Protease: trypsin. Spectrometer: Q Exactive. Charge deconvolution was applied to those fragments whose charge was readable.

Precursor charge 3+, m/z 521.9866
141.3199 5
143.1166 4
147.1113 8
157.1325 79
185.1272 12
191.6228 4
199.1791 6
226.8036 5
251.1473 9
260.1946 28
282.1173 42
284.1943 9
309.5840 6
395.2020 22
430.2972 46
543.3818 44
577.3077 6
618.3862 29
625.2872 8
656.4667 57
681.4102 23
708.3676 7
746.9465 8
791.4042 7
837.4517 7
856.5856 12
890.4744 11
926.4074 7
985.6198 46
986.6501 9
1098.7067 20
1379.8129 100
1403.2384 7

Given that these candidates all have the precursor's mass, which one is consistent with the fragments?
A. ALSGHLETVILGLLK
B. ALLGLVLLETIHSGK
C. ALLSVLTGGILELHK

The answer is A. The matched b and y ions number 13 for A, 4 for B and 4 for C.

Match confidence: 0.99
Identified fragments: 147.1113 is y1 | 260.1946 is y2 | 430.2972 is y4 | 543.3818 is y5 | 656.4667 is y6 | 856.5856 is y8 | 985.6198 is y9 | 1098.7067 is y10 | 618.3862 is y11(2+) | 1379.8129 is y13 | 746.9465 is y14(2+) | 185.1272 is b2 | 708.3676 is b7 | 681.4102 is y13-H2O(2+) | 791.4042 is b8-H2O | 890.4744 is b9-H2O | 157.1325 is a2 | 251.1473 is internal HL | 282.1173 is internal SGH | 284.1943 is internal ILG | 395.2020 is internal LSGH